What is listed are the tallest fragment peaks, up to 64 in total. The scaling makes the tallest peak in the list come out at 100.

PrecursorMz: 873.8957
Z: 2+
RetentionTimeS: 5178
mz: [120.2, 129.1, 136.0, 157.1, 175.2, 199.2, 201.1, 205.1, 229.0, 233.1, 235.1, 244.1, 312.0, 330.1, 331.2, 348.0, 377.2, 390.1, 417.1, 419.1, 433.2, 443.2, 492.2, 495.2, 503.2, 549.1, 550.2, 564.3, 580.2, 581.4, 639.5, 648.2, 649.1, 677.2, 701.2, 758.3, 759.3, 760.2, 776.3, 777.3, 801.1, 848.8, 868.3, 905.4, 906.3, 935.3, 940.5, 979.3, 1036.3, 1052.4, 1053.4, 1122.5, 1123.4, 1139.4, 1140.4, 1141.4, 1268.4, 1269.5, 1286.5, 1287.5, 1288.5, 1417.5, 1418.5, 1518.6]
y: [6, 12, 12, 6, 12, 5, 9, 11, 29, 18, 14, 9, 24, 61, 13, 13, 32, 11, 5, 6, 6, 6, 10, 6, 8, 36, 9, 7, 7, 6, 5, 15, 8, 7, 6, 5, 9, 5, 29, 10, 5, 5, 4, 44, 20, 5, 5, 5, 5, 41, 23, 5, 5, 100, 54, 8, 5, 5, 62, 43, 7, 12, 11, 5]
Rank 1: IDTMFSFEQVGDAMR (prob. 99%)
Modifications: none | Molecular formula: C75H115N19O25S2 | Theoretical neutral mass: 1745.7753 Da | Error: +0.9 ppm | Share of listed intensity explained: 77% | Observed mass: 1745.777 Da
Peak assignments: y1-H2O+ (157.1), y1+ (175.2), a2+ (201.1), b2+ (229.0), b3-H2O+ (312.0), b3+ (330.1), y3+ (377.2), a4+ (433.2), b4-H2O+ (443.2), y4+ (492.2), y5+ (549.1), y5+ M+1 (550.2), a5+ (580.2), y6+ (648.2), y6+ M+1 (649.1), b6-H2O+ (677.2), y7-H2O+ (758.3), y7-NH3+ (759.3), y7-NH3+ M+1 (760.2), y7+ (776.3), y7+ M+1 (777.3), y8+ (905.4), y8+ M+1 (906.3), y9+ (1052.4), y9+ M+1 (1053.4), y10-NH3+ (1122.5), y10+ (1139.4), y10+ M+1 (1140.4), y11-H2O+ (1268.4), y11+ (1286.5), y11+ M+1 (1287.5), y12+ (1417.5), y12+ M+1 (1418.5), y13+ (1518.6)

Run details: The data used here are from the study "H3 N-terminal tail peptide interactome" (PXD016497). The sample under study is from Xenopus laevis. Sample conditions: material: egg extract; extract: biotinylated H3.3 N-terminal tail peptide pull-down, streptavidin beads. The digest was prepared with trypsin. Acquisition details: instrument Orbitrap Fusion, fragmentation HCD. Low-resolution MS/MS; allow 0.5 m/z on fragment masses.